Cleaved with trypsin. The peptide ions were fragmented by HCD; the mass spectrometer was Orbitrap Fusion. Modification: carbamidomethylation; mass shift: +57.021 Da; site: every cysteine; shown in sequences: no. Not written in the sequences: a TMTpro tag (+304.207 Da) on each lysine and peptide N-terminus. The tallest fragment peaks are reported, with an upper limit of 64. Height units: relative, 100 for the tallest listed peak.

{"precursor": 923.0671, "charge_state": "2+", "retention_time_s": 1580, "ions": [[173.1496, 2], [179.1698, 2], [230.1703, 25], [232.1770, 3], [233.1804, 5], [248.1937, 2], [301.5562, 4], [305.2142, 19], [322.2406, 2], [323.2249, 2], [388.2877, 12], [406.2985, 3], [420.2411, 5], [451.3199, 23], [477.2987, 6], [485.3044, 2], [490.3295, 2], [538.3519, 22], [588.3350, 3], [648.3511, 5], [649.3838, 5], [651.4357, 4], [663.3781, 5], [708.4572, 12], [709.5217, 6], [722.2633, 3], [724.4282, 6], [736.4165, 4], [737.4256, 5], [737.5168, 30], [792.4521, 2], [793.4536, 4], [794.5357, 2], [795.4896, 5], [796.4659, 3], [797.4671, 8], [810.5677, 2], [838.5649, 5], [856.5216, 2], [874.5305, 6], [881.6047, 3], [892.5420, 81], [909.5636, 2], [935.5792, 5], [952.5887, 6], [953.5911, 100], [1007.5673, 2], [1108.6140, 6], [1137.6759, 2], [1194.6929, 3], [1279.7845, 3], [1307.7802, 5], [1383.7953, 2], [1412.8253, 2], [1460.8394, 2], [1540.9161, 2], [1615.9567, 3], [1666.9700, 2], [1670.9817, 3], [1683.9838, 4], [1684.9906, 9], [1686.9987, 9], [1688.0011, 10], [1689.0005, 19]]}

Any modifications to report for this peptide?
No, nothing to report.

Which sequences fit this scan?
#1 KTDPSGLSK (almost certain, 99%)

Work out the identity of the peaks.
whole tag	305.2142
y1	451.3199
y2	538.3519
y3	651.4357
y4	708.4572
a1	709.5217
b1	737.5168
y5	795.4896
a2	810.5677
b2	838.5649
y6-H2O	874.5305
y6	892.5420
b3-H2O	935.5792
b3	953.5911
y7	1007.5673
y8	1108.6140
b5	1137.6759
b6	1194.6929
a7	1279.7845
b7	1307.7802

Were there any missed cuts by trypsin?
The chain stayed uncut after K1, which makes 1.

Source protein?
CD166 antigen (Alcam, O35112), residues 423 to 431.